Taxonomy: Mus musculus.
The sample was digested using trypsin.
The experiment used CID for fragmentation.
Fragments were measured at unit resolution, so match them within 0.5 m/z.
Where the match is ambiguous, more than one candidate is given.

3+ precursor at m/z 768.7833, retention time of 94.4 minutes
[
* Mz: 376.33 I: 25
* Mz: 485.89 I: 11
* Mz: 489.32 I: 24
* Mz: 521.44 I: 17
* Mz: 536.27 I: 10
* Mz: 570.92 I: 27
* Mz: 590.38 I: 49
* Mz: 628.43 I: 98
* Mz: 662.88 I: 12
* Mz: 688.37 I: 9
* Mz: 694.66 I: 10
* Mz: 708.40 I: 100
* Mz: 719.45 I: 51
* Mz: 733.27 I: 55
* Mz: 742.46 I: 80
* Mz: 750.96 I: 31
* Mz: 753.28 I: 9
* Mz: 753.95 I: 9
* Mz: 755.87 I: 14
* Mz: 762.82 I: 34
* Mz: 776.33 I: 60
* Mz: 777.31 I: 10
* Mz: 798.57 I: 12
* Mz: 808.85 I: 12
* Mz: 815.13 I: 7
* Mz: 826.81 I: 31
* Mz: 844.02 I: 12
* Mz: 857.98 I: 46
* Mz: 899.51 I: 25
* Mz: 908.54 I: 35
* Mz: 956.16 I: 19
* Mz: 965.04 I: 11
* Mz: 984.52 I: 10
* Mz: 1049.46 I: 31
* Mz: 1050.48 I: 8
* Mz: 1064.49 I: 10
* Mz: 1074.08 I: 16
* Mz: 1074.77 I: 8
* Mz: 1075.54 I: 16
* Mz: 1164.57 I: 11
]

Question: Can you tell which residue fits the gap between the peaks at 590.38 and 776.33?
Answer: The residue matching the gap of 185.95 is tryptophan (W), residue mass 186.08.

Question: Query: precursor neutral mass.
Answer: Multiplying (m/z − 1.00728) by 3 gives a neutral mass of 2303.328 Da.

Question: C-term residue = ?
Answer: K (lysine).

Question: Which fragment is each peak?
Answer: 708.40: b9^2, 628.43: b8^2, 776.33: y4, 590.38: y3, 857.98: b11^2, 908.54: b12^2, 762.82: prec-H2O^3, 1049.46: y6, 570.92: b7^2, 376.33: y1, 899.51: b12-H2O^2, 489.32: y2, 956.16: b13-H2O^2, 521.44: b6^2, 755.87: b10-H2O^2, 808.85: y12^2, 965.04: b13^2, 1164.57: y7, 485.89: b5^2, 777.31: y4 iso1, 688.37: b2, 1050.48: y6 iso1

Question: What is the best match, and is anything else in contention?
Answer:
#1 (tmt)-TK(tmt)PGQAVDC(cam)IWTIK(tmt) | 99%

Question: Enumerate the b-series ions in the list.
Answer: b2, b5, b6, b7, b8, b9, b11, b12 and b13.

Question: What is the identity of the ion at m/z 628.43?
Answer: You are looking at b8^2 at m/z 628.43, which corresponds to the first 8 residues (TKPGQAVD), charge 2+.

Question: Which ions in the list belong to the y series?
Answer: y1, y2, y3, y4, y6, y7 and y12.

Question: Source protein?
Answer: Neuropilin and tolloid-like protein 2 (Neto2, Q8BNJ6), residues 199 to 212.